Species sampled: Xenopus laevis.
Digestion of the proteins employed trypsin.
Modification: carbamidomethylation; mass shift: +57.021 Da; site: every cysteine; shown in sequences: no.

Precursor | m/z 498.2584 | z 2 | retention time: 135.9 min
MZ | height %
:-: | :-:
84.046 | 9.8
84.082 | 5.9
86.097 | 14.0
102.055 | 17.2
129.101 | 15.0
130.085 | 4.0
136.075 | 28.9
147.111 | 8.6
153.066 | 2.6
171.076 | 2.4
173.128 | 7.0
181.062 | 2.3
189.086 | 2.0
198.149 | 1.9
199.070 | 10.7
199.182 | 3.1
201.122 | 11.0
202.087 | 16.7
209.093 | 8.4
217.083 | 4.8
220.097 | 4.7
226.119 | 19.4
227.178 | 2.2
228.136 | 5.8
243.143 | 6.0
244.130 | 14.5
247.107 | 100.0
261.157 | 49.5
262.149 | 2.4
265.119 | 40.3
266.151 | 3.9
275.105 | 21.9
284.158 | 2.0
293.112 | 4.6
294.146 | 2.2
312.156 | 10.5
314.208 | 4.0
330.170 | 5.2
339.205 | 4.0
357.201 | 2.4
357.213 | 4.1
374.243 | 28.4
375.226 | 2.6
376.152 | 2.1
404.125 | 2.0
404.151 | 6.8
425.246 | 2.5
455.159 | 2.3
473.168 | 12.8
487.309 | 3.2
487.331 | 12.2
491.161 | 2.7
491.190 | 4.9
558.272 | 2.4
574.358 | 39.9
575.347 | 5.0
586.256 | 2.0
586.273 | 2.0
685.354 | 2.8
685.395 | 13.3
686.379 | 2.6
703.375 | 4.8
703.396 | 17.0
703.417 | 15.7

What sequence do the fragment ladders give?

The neutral mass calculated from the precursor m/z 498.2584 and charge 2+ is 994.502 Da.

y-ion ladder, read starting at the C-terminus, from H2O plus a proton (19.018):
y1 147.111: +128.093 = K
y2 261.157: +114.046 = N
y3 374.243: +113.086 = L/I
y4 487.331: +113.088 = L/I
y5 574.358: +87.027 = S
y6 703.396: +129.038 = E
Whole peptide (MH+) minus the last y ion: 292.11 = a gap that fits E + Y (order open)

These steps get as far as [gap 292.11]ESLLNK, leaving the gaps open. Leu and Ile weigh the same, so both are written L.

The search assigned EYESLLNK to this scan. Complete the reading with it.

292.11 = EY (calculated 292.106)
The whole peptide comes to 994.497 Da, against 994.502 measured.

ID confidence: firm, 99%
Peak assignments: 84.046 (imm(E-H2O)), 84.082 (imm(K-NH3)), 86.097 (imm(L/I)), 102.055 (a1), 129.101 (y1-H2O), 130.085 (y1-NH3), 136.075 (imm(Y)), 147.111 (y1), 173.128 (internal SL-CO), 189.086 (internal ES-CO), 199.070 (internal ES-H2O), 199.182 (internal LL-CO), 201.122 (internal SL), 217.083 (internal ES), 227.178 (internal LL), 228.136 (internal LN), 243.143 (y2-H2O), 244.130 (y2-NH3), 261.157 (y2), 265.119 (a2), 275.105 (b2-H2O), 293.112 (b2), 312.156 (internal ESL-H2O), 314.208 (internal SLL), 330.170 (internal ESL), 357.213 (y3-NH3), 374.243 (y3), 404.151 (b3-H2O), 487.331 (y4), 491.190 (b4-H2O), 574.358 (y5), 685.395 (y6-H2O), 686.379 (y6-NH3), 703.396 (y6)